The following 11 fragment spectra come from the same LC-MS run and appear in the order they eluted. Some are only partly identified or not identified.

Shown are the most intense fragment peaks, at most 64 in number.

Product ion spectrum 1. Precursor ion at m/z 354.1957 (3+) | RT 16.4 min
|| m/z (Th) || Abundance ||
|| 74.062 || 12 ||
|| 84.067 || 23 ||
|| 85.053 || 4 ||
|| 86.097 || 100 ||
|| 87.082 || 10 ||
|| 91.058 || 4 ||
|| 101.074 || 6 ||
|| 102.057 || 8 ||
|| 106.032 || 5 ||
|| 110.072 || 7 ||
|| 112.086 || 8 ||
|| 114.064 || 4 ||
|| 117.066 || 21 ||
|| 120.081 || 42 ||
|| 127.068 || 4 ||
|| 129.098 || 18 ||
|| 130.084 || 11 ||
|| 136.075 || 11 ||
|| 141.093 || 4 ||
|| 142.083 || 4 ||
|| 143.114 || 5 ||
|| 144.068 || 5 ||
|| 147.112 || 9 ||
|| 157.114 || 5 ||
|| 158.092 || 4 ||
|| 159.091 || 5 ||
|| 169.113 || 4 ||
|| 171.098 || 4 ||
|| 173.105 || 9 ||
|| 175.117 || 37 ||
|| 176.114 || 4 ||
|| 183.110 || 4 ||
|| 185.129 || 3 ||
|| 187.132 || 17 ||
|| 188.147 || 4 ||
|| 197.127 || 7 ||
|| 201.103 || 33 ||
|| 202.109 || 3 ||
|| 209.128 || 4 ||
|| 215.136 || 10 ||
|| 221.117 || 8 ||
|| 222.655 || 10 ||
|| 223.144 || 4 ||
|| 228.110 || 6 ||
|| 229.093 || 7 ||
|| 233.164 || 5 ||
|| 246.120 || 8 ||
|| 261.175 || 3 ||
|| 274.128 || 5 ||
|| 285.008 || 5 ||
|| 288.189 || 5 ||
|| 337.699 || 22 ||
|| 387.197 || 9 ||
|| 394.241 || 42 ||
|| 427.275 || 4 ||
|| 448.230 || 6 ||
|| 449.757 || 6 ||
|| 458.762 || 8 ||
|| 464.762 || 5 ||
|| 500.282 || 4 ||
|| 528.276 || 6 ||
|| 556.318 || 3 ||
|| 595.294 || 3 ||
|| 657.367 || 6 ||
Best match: TRETERLR
Confidence: 70%
Annotated peaks: a1 = 74.062 | L/I immonium = 86.097 | R-NH3 immonium = 112.086 | y1-NH3 = 158.092 | y1 = 175.117 | y3²⁺ = 222.655 | y5²⁺ = 337.699 | b3 = 387.197 | y3-NH3 = 427.275 | int. TERL = 500.282 | y4-NH3 = 556.318 | y5-NH3 = 657.367

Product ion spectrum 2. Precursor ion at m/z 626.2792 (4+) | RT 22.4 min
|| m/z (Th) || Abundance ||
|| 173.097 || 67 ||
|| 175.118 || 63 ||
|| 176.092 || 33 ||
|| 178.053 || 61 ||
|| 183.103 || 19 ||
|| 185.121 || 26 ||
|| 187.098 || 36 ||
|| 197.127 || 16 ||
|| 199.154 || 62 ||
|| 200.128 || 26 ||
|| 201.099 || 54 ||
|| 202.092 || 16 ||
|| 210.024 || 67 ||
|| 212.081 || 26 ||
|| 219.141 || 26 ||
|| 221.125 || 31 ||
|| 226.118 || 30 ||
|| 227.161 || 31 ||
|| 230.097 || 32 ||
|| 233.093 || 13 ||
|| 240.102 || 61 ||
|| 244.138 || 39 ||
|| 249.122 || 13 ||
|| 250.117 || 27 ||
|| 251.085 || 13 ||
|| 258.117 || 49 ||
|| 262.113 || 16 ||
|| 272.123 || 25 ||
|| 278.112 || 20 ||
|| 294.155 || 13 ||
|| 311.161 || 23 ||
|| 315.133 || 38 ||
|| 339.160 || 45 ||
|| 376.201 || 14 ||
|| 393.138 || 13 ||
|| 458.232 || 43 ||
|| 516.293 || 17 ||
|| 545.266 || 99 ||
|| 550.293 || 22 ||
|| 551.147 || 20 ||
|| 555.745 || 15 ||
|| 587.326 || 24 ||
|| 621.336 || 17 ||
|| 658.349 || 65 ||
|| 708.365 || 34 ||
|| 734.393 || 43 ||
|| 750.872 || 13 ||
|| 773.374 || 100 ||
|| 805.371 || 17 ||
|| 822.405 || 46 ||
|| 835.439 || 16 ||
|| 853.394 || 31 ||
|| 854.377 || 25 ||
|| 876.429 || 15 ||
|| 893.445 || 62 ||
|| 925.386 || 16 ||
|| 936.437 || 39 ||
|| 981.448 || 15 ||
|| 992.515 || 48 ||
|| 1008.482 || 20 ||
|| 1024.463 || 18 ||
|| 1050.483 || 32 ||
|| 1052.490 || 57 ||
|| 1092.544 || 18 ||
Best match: none found

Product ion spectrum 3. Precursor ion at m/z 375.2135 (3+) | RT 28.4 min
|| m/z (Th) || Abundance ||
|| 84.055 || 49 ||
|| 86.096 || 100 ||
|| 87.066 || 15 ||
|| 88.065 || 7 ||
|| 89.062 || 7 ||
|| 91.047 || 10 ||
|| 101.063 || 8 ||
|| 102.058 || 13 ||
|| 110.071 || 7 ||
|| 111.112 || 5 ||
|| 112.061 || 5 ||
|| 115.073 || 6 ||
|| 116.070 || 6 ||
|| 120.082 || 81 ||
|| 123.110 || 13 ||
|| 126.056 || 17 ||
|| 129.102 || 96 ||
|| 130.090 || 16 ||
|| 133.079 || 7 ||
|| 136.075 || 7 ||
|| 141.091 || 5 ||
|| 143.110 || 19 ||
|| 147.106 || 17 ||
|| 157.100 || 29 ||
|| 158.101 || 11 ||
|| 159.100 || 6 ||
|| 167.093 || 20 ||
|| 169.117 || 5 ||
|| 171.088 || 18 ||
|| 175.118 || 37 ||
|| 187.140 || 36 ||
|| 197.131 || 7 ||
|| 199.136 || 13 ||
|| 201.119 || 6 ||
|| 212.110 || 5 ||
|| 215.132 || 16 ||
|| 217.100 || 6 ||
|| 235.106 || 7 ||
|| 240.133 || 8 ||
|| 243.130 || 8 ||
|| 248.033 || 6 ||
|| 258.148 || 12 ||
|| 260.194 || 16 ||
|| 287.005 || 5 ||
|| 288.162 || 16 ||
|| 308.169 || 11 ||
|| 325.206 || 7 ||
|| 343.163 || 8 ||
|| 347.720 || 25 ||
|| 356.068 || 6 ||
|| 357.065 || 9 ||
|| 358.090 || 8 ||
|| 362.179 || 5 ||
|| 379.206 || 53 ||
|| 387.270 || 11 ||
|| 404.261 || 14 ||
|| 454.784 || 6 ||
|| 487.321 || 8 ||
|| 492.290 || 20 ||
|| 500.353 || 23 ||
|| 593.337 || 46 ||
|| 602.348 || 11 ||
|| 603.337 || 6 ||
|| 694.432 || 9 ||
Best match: YALNLGLGFR
Confidence: 45%
Annotated peaks: L/I immonium = 86.096 | F immonium = 120.082 | Y immonium = 136.075 | y1 = 175.118 | b2-H2O = 217.100 | b2 = 235.106 | y3-NH3 = 362.179 | y3 = 379.206 | y4 = 492.290

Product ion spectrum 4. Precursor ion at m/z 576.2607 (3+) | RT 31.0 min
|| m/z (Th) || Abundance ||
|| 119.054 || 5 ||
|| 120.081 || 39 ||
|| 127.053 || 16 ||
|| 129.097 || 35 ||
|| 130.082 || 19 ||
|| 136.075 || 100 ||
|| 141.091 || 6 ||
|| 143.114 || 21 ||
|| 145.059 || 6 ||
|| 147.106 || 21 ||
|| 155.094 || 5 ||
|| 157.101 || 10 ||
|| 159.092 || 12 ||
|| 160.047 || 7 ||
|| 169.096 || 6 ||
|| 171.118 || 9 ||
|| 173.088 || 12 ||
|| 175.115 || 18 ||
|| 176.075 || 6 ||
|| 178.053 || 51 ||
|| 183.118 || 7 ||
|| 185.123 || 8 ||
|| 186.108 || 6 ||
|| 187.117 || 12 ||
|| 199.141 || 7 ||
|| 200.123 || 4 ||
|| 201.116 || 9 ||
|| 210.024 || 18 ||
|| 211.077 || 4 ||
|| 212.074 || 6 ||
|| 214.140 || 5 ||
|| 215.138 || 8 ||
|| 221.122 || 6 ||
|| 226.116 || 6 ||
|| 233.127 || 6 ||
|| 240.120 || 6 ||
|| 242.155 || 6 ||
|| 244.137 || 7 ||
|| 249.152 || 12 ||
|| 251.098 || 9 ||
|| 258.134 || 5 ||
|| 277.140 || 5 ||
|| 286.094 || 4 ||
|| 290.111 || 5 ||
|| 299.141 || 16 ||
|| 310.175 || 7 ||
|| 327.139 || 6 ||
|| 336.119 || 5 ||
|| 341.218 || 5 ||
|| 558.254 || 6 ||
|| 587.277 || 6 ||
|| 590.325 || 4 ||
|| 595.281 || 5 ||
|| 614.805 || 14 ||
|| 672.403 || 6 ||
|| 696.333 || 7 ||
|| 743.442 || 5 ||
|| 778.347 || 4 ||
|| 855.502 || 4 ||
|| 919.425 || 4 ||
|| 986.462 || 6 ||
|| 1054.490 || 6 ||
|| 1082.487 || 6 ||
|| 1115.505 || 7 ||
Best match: GDYYLEGYRDNAYK
Confidence: 90%
Mass error: -1.8 ppm | Bond coverage: 5 of 13 | Residues whose order the peaks leave open: G1-Y3, G7-A12, Y13-K14
Annotated peaks: Y immonium = 136.075 | a2 = 145.059 | y2 = 310.175 | b3 = 336.119 | y9²⁺ = 558.254 | y10²⁺ = 614.805 | y11²⁺ = 696.333 | y8 = 986.462 | y9 = 1115.505

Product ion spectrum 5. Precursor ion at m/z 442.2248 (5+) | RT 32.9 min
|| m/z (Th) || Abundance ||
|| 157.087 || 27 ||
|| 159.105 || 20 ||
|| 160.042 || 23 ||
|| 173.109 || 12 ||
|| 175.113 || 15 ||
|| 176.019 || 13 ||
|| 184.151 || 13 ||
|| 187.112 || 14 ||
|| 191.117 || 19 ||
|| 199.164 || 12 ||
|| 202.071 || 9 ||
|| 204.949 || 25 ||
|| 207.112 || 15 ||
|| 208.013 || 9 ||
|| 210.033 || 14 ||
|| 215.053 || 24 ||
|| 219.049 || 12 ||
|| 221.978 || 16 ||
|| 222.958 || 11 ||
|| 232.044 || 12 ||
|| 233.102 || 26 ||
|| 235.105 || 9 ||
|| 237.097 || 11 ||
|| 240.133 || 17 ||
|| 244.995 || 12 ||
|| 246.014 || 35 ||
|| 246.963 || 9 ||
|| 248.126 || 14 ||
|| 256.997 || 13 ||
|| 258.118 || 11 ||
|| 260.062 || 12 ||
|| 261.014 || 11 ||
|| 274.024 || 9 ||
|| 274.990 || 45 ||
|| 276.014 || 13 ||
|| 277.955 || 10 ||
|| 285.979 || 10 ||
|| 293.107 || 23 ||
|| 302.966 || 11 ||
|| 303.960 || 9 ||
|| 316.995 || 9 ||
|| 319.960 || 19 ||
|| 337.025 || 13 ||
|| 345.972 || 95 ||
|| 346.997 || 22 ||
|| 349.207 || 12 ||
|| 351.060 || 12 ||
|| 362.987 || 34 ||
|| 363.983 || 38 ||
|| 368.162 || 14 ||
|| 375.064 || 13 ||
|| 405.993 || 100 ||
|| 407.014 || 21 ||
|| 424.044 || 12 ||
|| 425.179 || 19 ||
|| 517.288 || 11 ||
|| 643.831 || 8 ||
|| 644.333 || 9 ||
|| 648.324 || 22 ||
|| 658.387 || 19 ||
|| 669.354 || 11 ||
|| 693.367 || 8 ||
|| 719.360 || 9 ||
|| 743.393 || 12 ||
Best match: GSLFAC[Carbamidomethyl]SVVHEGLHNHLTTK
Confidence: 60%
Annotated peaks: b3-H2O = 240.133 | y3 = 349.207 | y11²⁺ = 643.831 | y11²⁺ iso1 = 644.333 | y12²⁺ = 693.367

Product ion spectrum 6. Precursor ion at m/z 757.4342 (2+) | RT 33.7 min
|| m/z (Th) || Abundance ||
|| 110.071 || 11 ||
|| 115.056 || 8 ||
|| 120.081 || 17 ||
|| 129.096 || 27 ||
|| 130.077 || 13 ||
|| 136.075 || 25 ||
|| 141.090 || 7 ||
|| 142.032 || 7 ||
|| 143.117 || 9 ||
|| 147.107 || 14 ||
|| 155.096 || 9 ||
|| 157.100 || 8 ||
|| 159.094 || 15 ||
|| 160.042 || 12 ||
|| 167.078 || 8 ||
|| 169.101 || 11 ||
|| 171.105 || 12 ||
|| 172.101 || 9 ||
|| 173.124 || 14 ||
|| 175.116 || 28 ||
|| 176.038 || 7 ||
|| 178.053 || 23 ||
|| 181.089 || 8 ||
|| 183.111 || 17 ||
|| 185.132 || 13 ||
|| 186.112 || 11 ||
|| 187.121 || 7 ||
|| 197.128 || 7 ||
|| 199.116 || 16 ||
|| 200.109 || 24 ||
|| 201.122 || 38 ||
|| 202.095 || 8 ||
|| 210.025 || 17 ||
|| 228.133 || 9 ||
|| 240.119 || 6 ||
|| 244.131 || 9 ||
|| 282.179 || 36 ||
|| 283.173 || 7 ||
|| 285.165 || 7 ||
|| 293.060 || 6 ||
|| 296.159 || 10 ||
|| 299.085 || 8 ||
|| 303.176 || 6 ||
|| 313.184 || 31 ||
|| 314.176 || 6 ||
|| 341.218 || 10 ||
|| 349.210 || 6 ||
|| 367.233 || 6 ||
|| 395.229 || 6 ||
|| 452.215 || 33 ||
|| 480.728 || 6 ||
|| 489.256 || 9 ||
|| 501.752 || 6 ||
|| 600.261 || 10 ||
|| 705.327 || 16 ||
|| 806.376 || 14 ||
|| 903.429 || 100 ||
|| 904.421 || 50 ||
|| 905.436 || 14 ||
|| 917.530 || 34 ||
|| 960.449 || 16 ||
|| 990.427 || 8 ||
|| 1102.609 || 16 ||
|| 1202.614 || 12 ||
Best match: QALVGQPASLTVTTK
Confidence: 90%
Mass error: +1.8 ppm | Bond coverage: 4 of 14 | Residues whose order the peaks leave open: Q1-L3, G5-Q6, P7-V12, T13-K15
Annotated peaks: b3-NH3 = 296.159 | b3 = 313.184 | y3 = 349.210 | b4-NH3 = 395.229 | y9 = 917.530 | y11 = 1102.609

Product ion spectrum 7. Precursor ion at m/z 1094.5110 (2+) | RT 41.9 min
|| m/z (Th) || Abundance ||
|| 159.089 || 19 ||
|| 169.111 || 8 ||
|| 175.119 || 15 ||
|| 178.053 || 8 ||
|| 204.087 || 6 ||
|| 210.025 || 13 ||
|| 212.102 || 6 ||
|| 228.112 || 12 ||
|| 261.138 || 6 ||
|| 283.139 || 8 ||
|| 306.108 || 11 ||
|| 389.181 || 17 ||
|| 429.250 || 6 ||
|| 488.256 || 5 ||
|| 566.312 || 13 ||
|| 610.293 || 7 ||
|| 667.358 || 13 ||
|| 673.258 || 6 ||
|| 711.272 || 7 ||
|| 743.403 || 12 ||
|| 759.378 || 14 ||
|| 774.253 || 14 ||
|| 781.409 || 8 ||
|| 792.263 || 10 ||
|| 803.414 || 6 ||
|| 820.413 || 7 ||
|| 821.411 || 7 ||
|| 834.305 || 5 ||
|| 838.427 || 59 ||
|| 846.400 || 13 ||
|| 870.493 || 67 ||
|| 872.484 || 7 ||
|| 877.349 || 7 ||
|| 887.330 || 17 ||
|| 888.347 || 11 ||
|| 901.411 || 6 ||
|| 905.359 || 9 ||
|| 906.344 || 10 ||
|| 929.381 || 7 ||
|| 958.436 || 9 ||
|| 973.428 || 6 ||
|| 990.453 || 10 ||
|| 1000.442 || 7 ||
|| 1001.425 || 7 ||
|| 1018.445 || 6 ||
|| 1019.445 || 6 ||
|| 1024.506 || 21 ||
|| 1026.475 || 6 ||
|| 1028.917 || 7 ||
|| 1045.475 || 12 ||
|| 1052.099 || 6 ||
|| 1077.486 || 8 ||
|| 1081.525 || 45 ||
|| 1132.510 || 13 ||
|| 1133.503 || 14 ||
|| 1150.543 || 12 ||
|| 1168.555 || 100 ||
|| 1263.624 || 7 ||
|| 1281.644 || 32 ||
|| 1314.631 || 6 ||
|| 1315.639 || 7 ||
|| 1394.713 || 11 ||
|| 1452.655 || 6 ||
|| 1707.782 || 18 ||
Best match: no reliable match

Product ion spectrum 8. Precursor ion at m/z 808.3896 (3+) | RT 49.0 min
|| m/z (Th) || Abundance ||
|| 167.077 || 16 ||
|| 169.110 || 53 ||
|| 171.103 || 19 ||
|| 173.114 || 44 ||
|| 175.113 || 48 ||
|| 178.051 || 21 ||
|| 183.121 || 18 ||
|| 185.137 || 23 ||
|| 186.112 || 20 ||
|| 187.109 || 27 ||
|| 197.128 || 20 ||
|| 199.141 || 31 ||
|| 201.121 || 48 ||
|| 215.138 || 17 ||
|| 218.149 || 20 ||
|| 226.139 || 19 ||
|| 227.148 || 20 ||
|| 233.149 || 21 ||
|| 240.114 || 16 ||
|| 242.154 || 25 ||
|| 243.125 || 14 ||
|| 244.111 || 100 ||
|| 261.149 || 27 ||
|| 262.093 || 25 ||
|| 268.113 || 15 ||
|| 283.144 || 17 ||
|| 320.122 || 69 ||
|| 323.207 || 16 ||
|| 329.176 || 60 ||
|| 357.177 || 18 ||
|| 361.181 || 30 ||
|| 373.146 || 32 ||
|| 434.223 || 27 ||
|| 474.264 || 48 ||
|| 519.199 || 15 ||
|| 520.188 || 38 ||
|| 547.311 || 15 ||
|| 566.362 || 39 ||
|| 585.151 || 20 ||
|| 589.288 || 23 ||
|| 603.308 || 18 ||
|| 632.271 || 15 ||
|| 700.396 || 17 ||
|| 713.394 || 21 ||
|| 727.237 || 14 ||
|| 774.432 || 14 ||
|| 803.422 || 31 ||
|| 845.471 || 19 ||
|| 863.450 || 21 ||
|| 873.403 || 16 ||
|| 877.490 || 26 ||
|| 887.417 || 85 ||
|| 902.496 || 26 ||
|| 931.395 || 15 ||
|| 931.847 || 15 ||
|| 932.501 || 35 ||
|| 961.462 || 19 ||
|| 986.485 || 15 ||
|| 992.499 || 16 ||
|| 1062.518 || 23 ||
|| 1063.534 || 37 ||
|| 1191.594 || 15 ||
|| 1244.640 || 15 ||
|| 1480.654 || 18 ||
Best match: QFNM[Oxidation]IPPVC[Carbamidomethyl]EQAEYHLFQR
Confidence: 90%
Mass error: +11.2 ppm | Bond coverage: 7 of 18 | Residues whose order the peaks leave open: Q1-I5, P6-V8, C9-E10, H15-R19
Annotated peaks: b3-NH3 = 373.146 | b4-H2O = 519.199 | b4-NH3 = 520.188 | y5 = 700.396 | y6 = 863.450 | y14²⁺ = 887.417 | y7 = 992.499 | y8 = 1063.534 | y9 = 1191.594 | y11 = 1480.654

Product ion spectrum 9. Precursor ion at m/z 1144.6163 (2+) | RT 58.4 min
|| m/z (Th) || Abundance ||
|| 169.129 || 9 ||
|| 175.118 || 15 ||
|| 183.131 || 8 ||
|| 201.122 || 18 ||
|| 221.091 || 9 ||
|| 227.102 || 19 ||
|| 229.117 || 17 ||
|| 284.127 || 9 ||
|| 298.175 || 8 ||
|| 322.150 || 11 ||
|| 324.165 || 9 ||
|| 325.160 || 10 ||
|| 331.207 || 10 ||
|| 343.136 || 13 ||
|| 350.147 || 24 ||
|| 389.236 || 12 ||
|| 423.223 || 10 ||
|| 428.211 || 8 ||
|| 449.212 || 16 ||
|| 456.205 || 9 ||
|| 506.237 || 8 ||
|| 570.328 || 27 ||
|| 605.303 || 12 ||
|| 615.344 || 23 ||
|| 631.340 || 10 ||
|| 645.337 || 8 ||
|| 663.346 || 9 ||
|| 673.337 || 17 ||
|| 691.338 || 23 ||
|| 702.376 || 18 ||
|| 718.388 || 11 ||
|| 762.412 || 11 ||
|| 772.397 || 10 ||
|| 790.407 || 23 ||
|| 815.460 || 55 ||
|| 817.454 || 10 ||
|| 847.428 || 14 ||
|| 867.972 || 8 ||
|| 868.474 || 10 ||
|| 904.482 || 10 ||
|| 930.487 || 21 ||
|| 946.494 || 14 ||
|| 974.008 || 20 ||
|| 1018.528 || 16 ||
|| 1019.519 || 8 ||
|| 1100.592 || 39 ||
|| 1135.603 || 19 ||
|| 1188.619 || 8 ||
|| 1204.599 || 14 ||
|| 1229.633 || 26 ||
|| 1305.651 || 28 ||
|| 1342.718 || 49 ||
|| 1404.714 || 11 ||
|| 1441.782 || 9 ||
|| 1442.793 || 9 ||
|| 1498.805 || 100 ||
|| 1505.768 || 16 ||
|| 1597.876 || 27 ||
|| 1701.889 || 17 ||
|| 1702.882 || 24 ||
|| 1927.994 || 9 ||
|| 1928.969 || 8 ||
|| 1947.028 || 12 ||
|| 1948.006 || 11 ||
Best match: EVLPDHVGVLEGIDLSPEITR
Confidence: 99%
Mass error: +5.3 ppm | Bond coverage: 14 of 20 | Residues whose order the peaks leave open: E1-V2, P4-D5, G12-I13, P17-T20
Annotated peaks: y1 = 175.118 | a2 = 201.122 | int. PE = 227.102 | b2 = 229.117 | int. LSP = 298.175 | int. PDH = 350.147 | int. PDHV = 449.212 | int. PDHVG = 506.237 | int. PDHVGV = 605.303 | y5 = 615.344 | y12-NH3²⁺ = 663.346 | b6 = 691.338 | y6 = 702.376 | a7 = 762.412 | b7-H2O = 772.397 | b7 = 790.407 | y7 = 815.460 | b8 = 847.428 | y16²⁺ = 867.972 | y16²⁺ iso1 = 868.474 | y8 = 930.487 | b9 = 946.494 | y18²⁺ = 974.008 | y10 = 1100.592 | parent-H2O²⁺ = 1135.603 | b11 = 1188.619 | y11 = 1229.633 | y12 = 1342.718 | y13 = 1441.782 | y13 iso1 = 1442.793 | y14 = 1498.805 | y15 = 1597.876 | y18 = 1947.028

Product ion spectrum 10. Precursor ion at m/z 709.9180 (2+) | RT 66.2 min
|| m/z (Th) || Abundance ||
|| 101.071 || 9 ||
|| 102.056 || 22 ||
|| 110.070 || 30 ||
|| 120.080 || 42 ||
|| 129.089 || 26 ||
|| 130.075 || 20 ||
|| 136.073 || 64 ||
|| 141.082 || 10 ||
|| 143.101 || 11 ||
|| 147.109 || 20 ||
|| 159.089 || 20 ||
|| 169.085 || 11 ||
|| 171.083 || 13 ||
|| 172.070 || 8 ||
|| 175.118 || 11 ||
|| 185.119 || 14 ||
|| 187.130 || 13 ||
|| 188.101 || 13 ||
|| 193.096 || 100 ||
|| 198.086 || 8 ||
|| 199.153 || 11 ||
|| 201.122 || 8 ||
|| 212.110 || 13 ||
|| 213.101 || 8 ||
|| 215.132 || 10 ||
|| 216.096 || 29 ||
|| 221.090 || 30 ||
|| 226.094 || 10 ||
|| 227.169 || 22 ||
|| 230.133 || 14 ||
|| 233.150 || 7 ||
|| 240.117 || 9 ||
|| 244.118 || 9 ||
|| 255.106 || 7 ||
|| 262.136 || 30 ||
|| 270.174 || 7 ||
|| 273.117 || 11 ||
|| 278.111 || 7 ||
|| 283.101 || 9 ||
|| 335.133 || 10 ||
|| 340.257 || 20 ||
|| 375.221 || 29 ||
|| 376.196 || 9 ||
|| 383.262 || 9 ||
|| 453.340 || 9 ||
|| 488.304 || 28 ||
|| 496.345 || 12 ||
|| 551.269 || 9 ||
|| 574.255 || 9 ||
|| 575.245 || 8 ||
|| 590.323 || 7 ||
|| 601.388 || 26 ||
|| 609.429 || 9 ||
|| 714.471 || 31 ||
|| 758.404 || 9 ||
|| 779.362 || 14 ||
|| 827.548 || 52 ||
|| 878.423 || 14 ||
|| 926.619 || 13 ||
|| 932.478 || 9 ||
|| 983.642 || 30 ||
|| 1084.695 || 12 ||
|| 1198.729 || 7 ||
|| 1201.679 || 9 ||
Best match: GYNTGVILLLLDK
Confidence: 99%
Mass error: +2.4 ppm | Bond coverage: 10 of 12 | Residues whose order the peaks leave open: G1-Y2, D12-K13
Annotated peaks: Y immonium = 136.073 | int. NT-CO = 188.101 | a2 = 193.096 | int. NT-H2O = 198.086 | int. NT = 216.096 | b2 = 221.090 | int. NTG-H2O = 255.106 | y2 = 262.136 | int. NTG = 273.117 | int. YN = 278.111 | b3 = 335.133 | int. ILL = 340.257 | y3 = 375.221 | int. GVIL = 383.262 | int. ILLL = 453.340 | y4 = 488.304 | b6-H2O = 574.255 | b6-NH3 = 575.245 | y5 = 601.388 | y6 = 714.471 | y7 = 827.548 | y8 = 926.619 | y9 = 983.642 | y10 = 1084.695 | y11 = 1198.729

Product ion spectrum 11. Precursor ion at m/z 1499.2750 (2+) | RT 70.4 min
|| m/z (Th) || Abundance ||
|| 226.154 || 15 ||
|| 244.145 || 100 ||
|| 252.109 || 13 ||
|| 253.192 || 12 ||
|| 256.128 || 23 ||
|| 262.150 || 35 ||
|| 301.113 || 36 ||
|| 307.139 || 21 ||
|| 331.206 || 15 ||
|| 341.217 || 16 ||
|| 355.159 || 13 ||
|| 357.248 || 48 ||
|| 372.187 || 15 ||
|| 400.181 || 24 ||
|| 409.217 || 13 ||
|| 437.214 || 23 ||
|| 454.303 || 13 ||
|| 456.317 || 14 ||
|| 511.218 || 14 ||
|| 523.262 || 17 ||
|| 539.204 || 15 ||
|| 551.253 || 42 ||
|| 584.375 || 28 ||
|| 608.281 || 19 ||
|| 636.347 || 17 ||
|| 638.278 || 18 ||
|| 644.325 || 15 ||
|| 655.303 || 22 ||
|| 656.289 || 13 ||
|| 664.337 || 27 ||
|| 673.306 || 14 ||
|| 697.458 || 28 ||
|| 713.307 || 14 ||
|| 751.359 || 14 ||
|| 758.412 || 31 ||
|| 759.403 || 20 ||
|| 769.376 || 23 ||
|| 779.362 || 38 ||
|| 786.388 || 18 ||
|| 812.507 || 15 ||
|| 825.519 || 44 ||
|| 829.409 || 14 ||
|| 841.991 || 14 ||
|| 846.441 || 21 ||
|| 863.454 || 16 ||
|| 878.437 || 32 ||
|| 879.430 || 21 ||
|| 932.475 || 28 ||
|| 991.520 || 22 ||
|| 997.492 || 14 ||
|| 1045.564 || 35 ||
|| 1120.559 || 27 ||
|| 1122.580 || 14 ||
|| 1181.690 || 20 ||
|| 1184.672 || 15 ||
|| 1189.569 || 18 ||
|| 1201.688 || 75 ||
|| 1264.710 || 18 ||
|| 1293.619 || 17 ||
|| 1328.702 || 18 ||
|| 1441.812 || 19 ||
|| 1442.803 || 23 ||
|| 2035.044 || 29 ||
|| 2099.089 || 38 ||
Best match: NEGVSSVLLGASNAEQLM[Oxidation]ENIGAIQVLPK
Confidence: 90%
Mass error: -4.5 ppm | Bond coverage: 13 of 28 | Residues whose order the peaks leave open: N1-G3, S5-V7, G10-Q16, E19-I21, G22-A23, L27-K29
Annotated peaks: y2-H2O = 226.154 | b3 = 301.113 | int. IQV = 341.217 | y3 = 357.248 | a4 = 372.187 | b4 = 400.181 | int. IQVL = 454.303 | y4 = 456.317 | y5 = 584.375 | b7-H2O = 655.303 | b7-NH3 = 656.289 | b7 = 673.306 | y6 = 697.458 | b8-NH3 = 769.376 | b8 = 786.388 | y8 = 825.519 | y11 = 1181.690 | y12 = 1328.702 | y13 = 1441.812 | y13 iso1 = 1442.803 | y20 = 2099.089

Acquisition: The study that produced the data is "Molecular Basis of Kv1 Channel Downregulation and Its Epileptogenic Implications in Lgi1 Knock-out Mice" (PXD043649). The specimen is from Mus musculus. Experimental condition: extract: anti-Kv1.2 immunoprecipitate (CHAPS-solubilised). Cleaved with trypsin. Mass spectrometer used: Q Exactive.